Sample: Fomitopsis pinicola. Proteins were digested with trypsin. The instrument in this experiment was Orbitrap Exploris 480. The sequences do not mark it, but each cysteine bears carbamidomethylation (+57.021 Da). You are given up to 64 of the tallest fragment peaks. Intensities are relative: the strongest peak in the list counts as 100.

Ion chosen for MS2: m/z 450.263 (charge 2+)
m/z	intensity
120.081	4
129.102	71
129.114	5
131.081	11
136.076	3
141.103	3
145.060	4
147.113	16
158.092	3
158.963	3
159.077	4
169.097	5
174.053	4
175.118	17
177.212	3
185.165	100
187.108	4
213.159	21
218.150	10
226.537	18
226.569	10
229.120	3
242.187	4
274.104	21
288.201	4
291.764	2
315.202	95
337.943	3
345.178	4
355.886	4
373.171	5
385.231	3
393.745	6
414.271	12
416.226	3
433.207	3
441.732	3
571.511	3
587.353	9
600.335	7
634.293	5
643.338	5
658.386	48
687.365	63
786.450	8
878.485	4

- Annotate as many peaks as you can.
  147.11	y1+
218.15	y2+
315.20	y3+
414.27	y4+
600.34	y6+
687.37	y7+
213.16	b2+
129.10	y1-H2O+
185.17	a2+
141.10	internal PA-CO
145.06	internal SG
169.10	internal PA
187.11	internal VS
229.12	internal EV
274.10	internal SGE
373.17	internal VSGE

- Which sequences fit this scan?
  LVSGEVPAK
Conf.: confident, 99%

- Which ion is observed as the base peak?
  You are looking at a2+ at m/z 185.165, which corresponds to the first 2 residues (LV), charge 1+, minus CO.

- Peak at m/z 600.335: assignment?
  m/z 600.335, ion y6+, the last 6 residues (GEVPAK), charge 1+.

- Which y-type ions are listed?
  y1, y2, y3, y4, y6 and y7.